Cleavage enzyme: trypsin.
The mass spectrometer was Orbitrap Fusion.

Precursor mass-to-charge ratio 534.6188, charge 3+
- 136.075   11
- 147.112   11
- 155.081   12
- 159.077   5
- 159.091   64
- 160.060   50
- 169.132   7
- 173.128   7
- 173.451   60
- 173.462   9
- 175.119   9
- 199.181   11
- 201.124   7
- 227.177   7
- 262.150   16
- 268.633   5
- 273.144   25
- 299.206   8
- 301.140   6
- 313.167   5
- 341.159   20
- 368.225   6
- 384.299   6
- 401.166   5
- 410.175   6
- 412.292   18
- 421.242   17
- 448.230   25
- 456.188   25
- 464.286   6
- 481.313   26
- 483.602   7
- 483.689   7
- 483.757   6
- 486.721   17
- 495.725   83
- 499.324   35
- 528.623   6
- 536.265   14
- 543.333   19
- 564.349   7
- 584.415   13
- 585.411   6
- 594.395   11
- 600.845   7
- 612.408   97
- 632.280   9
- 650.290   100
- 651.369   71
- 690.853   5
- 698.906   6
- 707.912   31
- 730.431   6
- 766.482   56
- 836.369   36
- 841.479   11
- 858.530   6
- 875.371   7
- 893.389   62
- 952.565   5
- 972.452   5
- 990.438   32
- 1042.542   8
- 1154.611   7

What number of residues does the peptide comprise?
14 residues long.

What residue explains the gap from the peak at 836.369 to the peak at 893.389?
A residue mass of 57.021, that of glycine (G), matches the observed gap of 57.020.

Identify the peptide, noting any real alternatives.
KGIISLPGWDSWSR
Confidence: 99%

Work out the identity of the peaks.
y5 650.29
b6 612.41
y8++ 495.73
immonium W 159.09
y7 893.39
b8 766.48
y6 836.37
b5 499.32
y8 990.44
b5-H2O 481.31
internal PGWD 456.19
y3 448.23
internal PGW 341.16
b4 412.29
y8-H2O++ 486.72
y2 262.15
a6 584.42
internal PG 155.08
b6-H2O 594.40
internal II-CO 199.18
y1 175.12
y5-H2O 632.28
b3 299.21
internal IS 201.12
y7-H2O 875.37
b11 1154.61
internal IS-CO 173.13
internal II 227.18
y6-NH3++ 410.18
a4 384.30
b9 952.57